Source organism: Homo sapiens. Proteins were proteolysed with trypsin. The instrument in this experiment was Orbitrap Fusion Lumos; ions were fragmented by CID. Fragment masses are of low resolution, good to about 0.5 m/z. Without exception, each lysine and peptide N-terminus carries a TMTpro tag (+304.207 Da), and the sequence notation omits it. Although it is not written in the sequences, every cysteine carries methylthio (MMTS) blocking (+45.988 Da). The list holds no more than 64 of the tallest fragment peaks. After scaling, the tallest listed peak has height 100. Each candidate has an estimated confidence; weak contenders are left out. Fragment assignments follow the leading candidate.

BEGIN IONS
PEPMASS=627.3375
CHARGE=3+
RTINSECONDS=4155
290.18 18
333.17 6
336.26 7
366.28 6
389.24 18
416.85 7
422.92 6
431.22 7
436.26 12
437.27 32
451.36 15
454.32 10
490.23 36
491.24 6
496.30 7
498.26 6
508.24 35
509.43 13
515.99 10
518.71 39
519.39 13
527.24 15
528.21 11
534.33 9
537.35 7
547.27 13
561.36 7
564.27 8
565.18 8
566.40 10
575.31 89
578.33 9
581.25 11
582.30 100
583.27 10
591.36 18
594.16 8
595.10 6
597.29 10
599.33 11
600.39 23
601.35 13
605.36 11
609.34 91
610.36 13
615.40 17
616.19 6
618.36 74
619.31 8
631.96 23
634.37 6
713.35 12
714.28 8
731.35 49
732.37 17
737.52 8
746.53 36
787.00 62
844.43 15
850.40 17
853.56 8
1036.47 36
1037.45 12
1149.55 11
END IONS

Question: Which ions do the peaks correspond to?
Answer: y2 +DR (290.18), y3 +V (389.24), y4 +T (490.23), y5 +Q (618.36), y6 +I (731.35), y6²⁺ (366.28), y7 +I (844.43), y7²⁺ (422.92), y9²⁺ +GE (515.99), b2 +LE (547.27), b3 +S (634.37), b5 +SE (850.40), b7 +GE (1036.47), b7²⁺ (518.71), b8 +I (1149.55), b8²⁺ (575.31), b9²⁺ +I (631.96), b11²⁺ +QT (746.53), b13²⁺ +VD (853.56), y6-H2O (713.35), b8-H2O²⁺ (566.40), b11-H2O²⁺ (737.52), b12-H2O²⁺ (787.00), y4+i (491.24), y5+i (619.31), y6+i (732.37), b7+i (1037.45)

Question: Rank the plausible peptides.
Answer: LESSEGEIIQTVDR [secure, 99%]

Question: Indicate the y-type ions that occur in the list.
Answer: y2, y3, y4, y5, y6, y7 and y9.

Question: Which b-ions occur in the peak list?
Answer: b2, b3, b5, b7, b8, b9, b11 and b13.